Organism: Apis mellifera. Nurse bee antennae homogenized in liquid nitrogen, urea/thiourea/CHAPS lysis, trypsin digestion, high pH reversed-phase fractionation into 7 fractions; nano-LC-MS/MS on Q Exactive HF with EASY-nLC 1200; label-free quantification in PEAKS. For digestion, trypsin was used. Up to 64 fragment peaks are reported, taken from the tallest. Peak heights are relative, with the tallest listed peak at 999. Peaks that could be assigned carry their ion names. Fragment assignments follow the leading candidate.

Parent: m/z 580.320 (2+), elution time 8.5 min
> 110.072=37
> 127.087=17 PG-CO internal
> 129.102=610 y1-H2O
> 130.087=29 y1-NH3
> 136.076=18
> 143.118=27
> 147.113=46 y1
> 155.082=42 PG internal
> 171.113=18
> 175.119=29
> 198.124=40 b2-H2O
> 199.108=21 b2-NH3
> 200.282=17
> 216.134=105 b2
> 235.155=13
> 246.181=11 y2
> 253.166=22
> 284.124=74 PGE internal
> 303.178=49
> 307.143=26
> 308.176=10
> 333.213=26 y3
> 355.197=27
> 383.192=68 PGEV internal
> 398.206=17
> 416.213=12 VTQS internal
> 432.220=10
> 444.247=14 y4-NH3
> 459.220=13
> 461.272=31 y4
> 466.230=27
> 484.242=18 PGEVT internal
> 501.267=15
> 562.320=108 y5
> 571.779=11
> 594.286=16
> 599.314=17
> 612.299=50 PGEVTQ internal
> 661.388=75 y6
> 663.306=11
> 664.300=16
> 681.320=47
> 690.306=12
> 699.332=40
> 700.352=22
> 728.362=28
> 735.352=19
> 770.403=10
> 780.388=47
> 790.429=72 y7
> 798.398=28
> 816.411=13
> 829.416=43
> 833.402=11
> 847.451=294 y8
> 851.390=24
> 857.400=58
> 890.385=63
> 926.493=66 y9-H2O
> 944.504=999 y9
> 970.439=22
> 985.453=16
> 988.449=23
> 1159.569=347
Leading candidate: SKPGEVTQSVK (0.99)
Intensity explained: 68%
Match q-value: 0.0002
Protein match: Aldose reductase (551968, A0A7M7RB96)
Precursor neutral mass: 1158.625 Da